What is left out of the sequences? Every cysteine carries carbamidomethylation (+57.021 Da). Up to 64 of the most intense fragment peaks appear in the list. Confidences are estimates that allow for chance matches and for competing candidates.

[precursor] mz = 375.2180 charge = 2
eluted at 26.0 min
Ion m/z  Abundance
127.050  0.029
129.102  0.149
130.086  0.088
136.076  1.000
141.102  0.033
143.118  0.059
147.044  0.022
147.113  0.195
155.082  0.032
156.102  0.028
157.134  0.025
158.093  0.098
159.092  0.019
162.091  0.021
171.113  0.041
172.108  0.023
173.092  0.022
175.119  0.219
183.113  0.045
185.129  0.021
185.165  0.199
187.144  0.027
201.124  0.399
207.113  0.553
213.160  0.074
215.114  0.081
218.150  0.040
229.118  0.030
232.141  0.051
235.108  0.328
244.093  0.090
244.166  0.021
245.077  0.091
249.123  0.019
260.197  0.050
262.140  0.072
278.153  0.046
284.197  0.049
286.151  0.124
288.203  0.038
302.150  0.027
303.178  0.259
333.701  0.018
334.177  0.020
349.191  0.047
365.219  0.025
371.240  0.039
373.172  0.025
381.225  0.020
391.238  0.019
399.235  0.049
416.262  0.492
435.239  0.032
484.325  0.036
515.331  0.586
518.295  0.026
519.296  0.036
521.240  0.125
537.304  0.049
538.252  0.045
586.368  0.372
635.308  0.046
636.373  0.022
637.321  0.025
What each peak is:
mz,ion
136.076,immonium Y
515.331,y5
207.113,a2
416.262,y4
586.368,y6
235.108,b2
303.178,y3
175.119,y1
185.165,internal VL-CO
286.151,y3-NH3
158.093,y1-NH3
215.114,y2-NH3
213.160,internal VL
143.118,internal AV-CO
232.141,y2
284.197,internal AVL
399.235,y4-NH3
171.113,internal AV
518.295,b5
157.134,internal LA-CO
185.129,internal LA
334.177,b3
ID: YAVLAGR - confident, 99%
Monoisotopic mass: 748.4232 Da | Precursor error: -2.3 ppm | Intensity explained: 68% | Cleavages seen: 6 of 6 | Protein match: Thiazole synthase (thiG, A0AA86ANZ4) | Residues: 227-233 | Organism: Sulfurospirillum multivorans | Neutral mass: 748.421 Da | Residues the ladder does not order: none

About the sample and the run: Species in the dataset: Sulfurospirillum multivorans and Sulfurospirillum cavolei NBRC 109482. The sample was digested using trypsin. Spectra from Orbitrap Fusion, fragmentation method HCD.